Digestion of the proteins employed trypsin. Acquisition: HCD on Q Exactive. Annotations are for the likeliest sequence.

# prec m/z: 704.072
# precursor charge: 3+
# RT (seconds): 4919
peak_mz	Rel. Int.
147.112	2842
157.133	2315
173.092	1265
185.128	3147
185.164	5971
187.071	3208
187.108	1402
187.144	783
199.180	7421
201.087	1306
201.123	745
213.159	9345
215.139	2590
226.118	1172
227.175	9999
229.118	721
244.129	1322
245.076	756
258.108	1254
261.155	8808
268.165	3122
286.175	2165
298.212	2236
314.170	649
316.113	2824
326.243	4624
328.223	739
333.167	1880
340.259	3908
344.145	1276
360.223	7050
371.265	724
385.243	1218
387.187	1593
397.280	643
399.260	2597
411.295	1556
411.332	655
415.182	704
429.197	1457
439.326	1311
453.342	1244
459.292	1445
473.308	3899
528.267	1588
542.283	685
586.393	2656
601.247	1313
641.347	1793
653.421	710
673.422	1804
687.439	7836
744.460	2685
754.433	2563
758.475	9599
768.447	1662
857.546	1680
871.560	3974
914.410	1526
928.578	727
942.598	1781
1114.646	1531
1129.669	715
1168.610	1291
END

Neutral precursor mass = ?
Taking the proton mass 1.00728 off the m/z and then multiplying by 3 gives 2109.194 Da.

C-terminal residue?
Lysine (K).

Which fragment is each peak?
147.11 -> y1; 261.16 -> y2; 360.22 -> y3; 473.31 -> y4; 586.39 -> y5; 687.44 -> y6; 758.48 -> y7; 871.56 -> y8; 942.60 -> y9; 1114.65 -> y11; 227.18 -> b2; 340.26 -> b3; 453.34 -> b4; 653.42 -> b6; 768.45 -> b7; 1168.61 -> b11; 244.13 -> y2-NH3; 199.18 -> a2; 157.13 -> IA-CO internal; 173.09 -> AT internal; 185.13 -> IA internal; 185.16 -> IV-CO internal; 187.07 -> EG internal; 187.14 -> TL-CO internal; 201.09 -> AE internal; 201.12 -> VE-CO internal; 213.16 -> IV internal; 215.14 -> TL internal; 229.12 -> VE internal; 245.08 -> ED internal; 268.17 -> LAT-H2O internal; 286.18 -> LAT internal; 298.21 -> IIA internal; 314.17 -> IAE internal; 316.11 -> AED internal; 326.24 -> LIV internal; 328.22 -> TLI internal; 344.15 -> EDV internal; 399.26 -> LATL internal; 411.30 -> LIIA internal; 415.18 -> AEDV internal; 429.20 -> IAED internal

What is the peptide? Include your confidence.
LLIIAEDVEGDALATLIVNK
Confidence: very likely